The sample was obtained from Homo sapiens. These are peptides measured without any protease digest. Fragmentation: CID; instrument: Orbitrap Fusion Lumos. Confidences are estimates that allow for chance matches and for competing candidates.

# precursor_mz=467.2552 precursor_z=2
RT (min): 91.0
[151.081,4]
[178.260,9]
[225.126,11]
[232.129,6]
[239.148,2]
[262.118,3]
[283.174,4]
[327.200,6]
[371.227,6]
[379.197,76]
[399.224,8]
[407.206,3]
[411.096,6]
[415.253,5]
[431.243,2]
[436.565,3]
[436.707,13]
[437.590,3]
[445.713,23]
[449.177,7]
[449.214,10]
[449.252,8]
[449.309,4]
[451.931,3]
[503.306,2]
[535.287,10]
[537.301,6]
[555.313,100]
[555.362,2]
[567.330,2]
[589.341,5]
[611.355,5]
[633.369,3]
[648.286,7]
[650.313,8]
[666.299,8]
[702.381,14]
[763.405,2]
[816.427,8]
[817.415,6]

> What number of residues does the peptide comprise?
9 residues.

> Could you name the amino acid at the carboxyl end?
Valine, symbol V.

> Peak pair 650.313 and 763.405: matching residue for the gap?
The peaks are 113.092 apart, matching leucine or isoleucine (L/I) with residue mass 113.084.

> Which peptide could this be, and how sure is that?
GLLDGVFNV (prob. 99%)

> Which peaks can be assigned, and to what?
y2+: 232.129
int. FN: 262.118
a4+: 371.227
y3+: 379.197
b4+: 399.224
y5+: 535.287
b6-H2O+: 537.301
b6+: 555.313
y6+: 650.313
b7+: 702.381
y7+: 763.405
b8+: 816.427

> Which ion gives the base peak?
Identity of m/z 555.313: b6+ - the first 6 residues (GLLDGV), charge 1+.

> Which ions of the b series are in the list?
b4, b6, b7 and b8.